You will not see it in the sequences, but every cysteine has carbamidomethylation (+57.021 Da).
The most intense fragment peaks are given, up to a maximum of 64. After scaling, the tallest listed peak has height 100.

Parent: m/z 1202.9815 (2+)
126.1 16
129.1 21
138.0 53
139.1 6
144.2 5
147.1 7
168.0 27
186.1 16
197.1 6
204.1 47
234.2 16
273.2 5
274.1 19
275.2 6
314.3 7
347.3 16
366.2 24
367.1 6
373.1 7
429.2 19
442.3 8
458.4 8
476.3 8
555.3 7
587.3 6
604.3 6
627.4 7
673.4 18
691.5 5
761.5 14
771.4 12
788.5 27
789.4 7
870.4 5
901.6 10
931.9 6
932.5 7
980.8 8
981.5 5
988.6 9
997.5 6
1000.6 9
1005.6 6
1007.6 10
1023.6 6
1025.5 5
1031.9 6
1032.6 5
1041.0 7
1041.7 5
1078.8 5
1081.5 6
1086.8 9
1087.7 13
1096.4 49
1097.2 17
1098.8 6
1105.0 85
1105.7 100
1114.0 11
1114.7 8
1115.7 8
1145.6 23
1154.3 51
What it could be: {"KANDESNEHS[+79.9663]DVIDS[+79.9663]QELSK": 0.90, "KANDES[+79.9663]NEHSDVIDS[+79.9663]QELSK": 0.10}
These differ only in where the modification sits.
Molecular formula: C90H147N27O46P2 | Calculated mass: 2403.9469 Da | Source protein: Osteopontin (SPP1, P10451) | Protein positions: 249-268 | Organism: Homo sapiens | Neutral mass: 2403.948 Da
Annotation (best match):
m/z 1154.3: parent-H3PO4++
m/z 788.5: y7-H3PO4+
m/z 129.1: y1-H2O+
m/z 429.2: b4+
m/z 673.4: y6-H3PO4+
m/z 347.3: y3+
m/z 234.2: y2+
m/z 771.4: y6+
m/z 1007.6: b9-H2O+
m/z 901.6: y8-H3PO4+ or b15++
m/z 1000.6: y9-H3PO4+
m/z 476.3: y4+
m/z 458.4: y4-H2O+
m/z 1115.7: y10-H3PO4+
m/z 789.4: y7-H3PO4+ iso1
m/z 627.4: b6-H2O+
m/z 314.3: b3+
m/z 147.1: y1+
m/z 1081.5: y9-NH3+
m/z 604.3: y5+
m/z 587.3: y5-NH3+
m/z 981.5: y8-H2O+
m/z 870.4: b8-H2O+
m/z 1025.5: b9+

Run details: Species: Homo sapiens. Recorded for this sample: material: fresh frozen brain tissue; clinical group: normal brain. Spectrometer: Orbitrap Fusion Lumos. Expect fragment mass errors of up to 0.5 m/z.